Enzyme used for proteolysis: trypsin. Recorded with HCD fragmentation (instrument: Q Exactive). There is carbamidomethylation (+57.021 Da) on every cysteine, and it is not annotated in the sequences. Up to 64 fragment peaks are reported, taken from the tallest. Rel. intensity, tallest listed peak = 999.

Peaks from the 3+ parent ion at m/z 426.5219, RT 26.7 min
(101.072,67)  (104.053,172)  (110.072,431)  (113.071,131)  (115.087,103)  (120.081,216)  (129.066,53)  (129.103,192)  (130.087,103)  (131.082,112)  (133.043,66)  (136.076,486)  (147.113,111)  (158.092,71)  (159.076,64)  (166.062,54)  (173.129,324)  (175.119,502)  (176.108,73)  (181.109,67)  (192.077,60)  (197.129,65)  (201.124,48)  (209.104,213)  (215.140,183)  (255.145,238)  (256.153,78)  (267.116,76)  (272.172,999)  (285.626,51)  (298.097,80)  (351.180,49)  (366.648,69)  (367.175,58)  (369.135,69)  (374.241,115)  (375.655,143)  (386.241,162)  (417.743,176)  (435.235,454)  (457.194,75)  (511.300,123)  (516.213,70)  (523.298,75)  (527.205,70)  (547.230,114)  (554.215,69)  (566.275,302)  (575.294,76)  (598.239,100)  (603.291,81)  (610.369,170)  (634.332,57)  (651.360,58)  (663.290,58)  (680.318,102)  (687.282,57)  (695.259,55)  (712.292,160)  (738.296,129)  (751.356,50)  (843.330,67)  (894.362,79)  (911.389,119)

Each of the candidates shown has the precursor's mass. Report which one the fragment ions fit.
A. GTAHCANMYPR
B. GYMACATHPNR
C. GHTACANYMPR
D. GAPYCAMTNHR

Answer: A
Ion types: b and y; matched: 13 for A, 1 for B, 10 for C and 2 for D.

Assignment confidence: very strong, 99%
Peak annotations: 104.053 (Imm-M), 110.072 (Imm-H), 131.082 (a2), 133.043 (Imm-C(cam)), 136.076 (Imm-Y), 158.092 (y1-NH3), 159.076 (b2), 175.119 (y1), 181.109 (AH-CO internal), 209.104 (AH internal), 255.145 (y2-NH3), 272.172 (y2), 298.097 (HC internal), 367.175 (b4), 369.135 (AHC internal), 435.235 (y3), 516.213 (y8-NH3++), 527.205 (b5), 566.275 (y4), 598.239 (b6), 663.290 (y5-NH3), 680.318 (y5), 695.259 (b7-NH3), 712.292 (b7), 751.356 (y6), 843.330 (b8), 894.362 (y7-NH3), 911.389 (y7)